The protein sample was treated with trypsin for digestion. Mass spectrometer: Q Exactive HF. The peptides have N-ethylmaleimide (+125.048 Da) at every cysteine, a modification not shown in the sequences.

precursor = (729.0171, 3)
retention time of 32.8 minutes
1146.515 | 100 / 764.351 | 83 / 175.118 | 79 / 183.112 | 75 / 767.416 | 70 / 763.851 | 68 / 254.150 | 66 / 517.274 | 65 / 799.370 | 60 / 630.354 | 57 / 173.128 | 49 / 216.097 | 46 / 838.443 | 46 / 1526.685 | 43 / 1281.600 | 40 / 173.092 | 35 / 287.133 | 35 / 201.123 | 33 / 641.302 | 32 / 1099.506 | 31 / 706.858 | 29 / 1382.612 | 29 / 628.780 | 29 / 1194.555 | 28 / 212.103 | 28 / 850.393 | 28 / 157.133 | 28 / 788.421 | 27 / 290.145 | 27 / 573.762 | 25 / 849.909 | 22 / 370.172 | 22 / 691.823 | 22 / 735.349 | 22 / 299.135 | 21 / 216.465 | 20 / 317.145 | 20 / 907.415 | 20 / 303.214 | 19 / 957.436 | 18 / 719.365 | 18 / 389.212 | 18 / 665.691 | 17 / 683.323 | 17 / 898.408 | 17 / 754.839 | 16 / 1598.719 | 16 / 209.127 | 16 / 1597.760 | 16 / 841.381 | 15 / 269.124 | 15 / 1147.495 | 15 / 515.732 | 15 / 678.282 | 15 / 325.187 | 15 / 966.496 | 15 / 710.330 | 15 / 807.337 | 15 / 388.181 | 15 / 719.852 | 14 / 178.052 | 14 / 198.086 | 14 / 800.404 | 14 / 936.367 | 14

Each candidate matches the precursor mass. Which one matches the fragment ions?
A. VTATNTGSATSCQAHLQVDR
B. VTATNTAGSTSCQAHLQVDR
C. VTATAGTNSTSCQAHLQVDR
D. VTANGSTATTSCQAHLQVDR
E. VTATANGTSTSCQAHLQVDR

Choice B (VTATNTAGSTSCQAHLQVDR). Counting the matched b and y ions gives 17 for A, 20 for B, 15 for C, 14 for D and 15 for E.

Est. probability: 99%
Peak identities: 175.118 is y1 | 290.145 is y2 | 389.212 is y3 | 517.274 is y4 | 630.354 is y5 | 767.416 is y6 | 838.443 is y7 | 966.496 is y8 | 1194.555 is y9 | 1281.600 is y10 | 641.302 is y10^2 | 691.823 is y11^2 | 735.349 is y12^2 | 1526.685 is y13 | 763.851 is y13^2 | 1597.760 is y14 | 799.370 is y14^2 | 849.909 is y15^2 | 957.436 is y17^2 | 201.123 is b2 | 683.323 is y11-NH3^2 | 754.839 is y13-H2O^2 | 841.381 is y15-NH3^2 | 898.408 is y16-NH3^2 | 183.112 is b2-H2O | 254.150 is b3-H2O | 173.128 is a2 | 173.092 is internal TA | 198.086 is internal TN-H2O | 216.097 is internal TN | 269.124 is internal ATN-H2O | 287.133 is internal ATN | 299.135 is internal TNT-H2O | 317.145 is internal TNT | 388.181 is internal TATN | 764.351 is y13^2+i